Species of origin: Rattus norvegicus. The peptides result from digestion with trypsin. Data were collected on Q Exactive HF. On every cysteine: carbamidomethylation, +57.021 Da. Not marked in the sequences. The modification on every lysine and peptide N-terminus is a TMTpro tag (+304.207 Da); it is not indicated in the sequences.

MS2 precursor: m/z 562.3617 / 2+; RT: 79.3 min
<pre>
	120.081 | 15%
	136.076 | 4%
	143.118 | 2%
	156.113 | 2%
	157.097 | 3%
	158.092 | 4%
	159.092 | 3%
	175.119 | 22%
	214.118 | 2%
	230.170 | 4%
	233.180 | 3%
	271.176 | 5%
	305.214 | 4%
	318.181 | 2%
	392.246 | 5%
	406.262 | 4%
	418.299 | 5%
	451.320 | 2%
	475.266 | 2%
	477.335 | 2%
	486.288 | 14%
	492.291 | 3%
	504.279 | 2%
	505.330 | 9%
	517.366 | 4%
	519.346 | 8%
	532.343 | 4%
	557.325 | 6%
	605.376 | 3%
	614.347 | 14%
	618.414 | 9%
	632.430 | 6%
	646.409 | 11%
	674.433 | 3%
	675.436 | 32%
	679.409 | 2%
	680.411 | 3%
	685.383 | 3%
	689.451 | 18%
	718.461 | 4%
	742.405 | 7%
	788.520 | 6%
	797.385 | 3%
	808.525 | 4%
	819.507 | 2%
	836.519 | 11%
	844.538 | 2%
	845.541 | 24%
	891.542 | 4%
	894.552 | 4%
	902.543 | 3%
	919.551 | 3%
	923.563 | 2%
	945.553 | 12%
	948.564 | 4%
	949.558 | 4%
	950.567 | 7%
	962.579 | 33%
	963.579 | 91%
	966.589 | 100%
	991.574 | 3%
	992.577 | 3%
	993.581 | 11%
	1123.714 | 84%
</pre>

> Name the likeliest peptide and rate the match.
1. TLIGFLR: 99%

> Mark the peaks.
120.081 is Imm-F, 158.092 is y1-NH3, 175.119 is y1, 271.176 is y2-NH3, 305.214 is cleaved tag, 406.262 is b1, 475.266 is y4-NH3, 492.291 is y4, 519.346 is b2, 605.376 is y5, 632.430 is b3, 689.451 is b4, 718.461 is y6, 808.525 is a5, 836.519 is b5, 1123.714 is parent